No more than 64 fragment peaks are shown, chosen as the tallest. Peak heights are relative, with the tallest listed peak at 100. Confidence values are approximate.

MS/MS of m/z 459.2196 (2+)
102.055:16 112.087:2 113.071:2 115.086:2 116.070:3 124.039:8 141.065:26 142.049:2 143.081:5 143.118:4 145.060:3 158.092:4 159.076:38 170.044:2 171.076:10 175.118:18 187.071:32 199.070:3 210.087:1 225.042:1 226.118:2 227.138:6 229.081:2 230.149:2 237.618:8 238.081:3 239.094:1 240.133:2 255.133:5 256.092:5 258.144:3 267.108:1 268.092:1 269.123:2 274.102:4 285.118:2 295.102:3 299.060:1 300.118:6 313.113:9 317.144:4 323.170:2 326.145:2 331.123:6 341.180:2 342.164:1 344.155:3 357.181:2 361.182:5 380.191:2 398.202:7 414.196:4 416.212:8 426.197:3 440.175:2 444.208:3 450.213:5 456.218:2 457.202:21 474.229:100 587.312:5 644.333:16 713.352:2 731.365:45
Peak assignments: 102.055 -> imm(E), 112.087 -> imm(R-NH3), 143.081 -> P[Oxidation]G-CO internal, 145.060 -> SG internal, 158.092 -> y1-NH3, 159.076 -> a2, 171.076 -> P[Oxidation]G internal, 175.118 -> y1, 187.071 -> b2, 227.138 -> IP[Oxidation] internal, 237.618 -> y4(2+), 240.133 -> SGI-H2O internal, 256.092 -> b3-H2O, 258.144 -> SGI internal, 274.102 -> b3, 300.118 -> P[Oxidation]GE internal, 313.113 -> b4-H2O, 331.123 -> b4, 341.180 -> GIP[Oxidation]G internal, 344.155 -> y3-NH3, 357.181 -> y7-H2O(2+), 361.182 -> y3, 416.212 -> a5, 426.197 -> b5-H2O, 444.208 -> b5, 450.213 -> p-H2O(2+), 456.218 -> y4-H2O, 457.202 -> y4-NH3, 474.229 -> y4, 587.312 -> y5, 644.333 -> y6, 713.352 -> y7-H2O, 731.365 -> y7
Match: GESGIP[Oxidation]GER, fairly confident
Mods: oxidation on P6
Molecular formula: C36H60N12O16
Calculated mass: 916.4250 Da
Mass error: -0.4 ppm
Matched intensity: 79%
Source protein: BMA-EMB-9, isoform a (Bma-emb-9, A0A1I9G4A2)
Residues: 629-637
Species: Brugia malayi
Neutral mass: 916.425 Da
Order taken from the database: G1-E2, G7-E8

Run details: The sample comes from Brugia malayi. Experimental condition: material: whole worms; time: adult male; treatment: PNGase F deglycosylation in 18O water; extract: total tryptic peptides (no enrichment). Protein digestion was performed with trypsin. The peptides were measured on Q Exactive.